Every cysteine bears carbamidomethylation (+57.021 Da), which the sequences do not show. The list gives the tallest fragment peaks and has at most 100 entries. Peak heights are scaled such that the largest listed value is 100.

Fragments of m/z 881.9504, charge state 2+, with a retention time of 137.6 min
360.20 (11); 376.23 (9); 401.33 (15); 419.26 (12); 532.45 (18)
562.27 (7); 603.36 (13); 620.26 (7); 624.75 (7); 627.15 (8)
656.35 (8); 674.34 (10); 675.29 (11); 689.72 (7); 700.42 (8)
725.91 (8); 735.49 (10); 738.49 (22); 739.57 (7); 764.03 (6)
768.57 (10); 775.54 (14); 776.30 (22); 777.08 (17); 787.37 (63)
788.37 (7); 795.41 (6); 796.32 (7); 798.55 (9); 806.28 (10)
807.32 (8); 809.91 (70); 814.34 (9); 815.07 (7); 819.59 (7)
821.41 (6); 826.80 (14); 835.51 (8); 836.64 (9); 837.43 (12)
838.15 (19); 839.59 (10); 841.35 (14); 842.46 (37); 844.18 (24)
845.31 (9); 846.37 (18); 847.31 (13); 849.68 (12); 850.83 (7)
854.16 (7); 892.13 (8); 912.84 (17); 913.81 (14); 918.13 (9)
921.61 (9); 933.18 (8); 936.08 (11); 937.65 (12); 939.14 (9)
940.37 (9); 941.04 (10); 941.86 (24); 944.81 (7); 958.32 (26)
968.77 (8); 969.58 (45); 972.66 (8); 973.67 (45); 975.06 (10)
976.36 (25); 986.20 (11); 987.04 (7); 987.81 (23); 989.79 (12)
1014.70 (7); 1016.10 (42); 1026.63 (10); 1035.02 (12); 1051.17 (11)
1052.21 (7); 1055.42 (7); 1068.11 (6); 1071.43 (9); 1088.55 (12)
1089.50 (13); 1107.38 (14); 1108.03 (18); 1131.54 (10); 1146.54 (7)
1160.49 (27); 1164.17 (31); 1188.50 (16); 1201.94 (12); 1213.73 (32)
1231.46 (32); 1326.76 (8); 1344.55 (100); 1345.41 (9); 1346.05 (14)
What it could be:
  DEMWLTTVLAAIGETL: high, 99%
Elemental formula: C79H127N17O26S | Monoisotopic mass: 1761.8859 Da | Error: +0.2 ppm | Share of listed intensity explained: 27% | Protein match: Eukaryotic translation initiation factor 4E-1 (tif451, P78954) | Residues: 128-143 | Precursor neutral mass: 1761.886 Da | Residues the ladder does not order: D1-M3, T7-V8, G13-L16
Matched peaks: 419.26 (y4), 603.36 (y6 +AI), 674.34 (y7 +A), 787.37 (y8 +L), 1088.55 (y11 +TTV), 376.23 (b3 +DEM), 562.27 (b4 +W), 675.29 (b5 +L), 776.30 (b6 +T), 976.36 (b8 +TV), 1089.50 (b9 +L), 1160.49 (b10 +A), 1231.46 (b11 +A), 1344.55 (b12 +I), 958.32 (b8-H2O), 1071.43 (b9-H2O), 788.37 (y8 isotope), 1345.41 (b12 isotope)

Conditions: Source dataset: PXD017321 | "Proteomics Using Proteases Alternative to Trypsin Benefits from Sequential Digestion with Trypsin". Species sampled: Schizosaccharomyces pombe OY26. The sample: strain: oy26; material: whole cell lysate; extract: in-gel digest with AspN. Protease: Asp-N. Mass spectrometer LTQ Orbitrap Elite, fragmentation CID. MS2 resolution: low (0.5 m/z tolerance).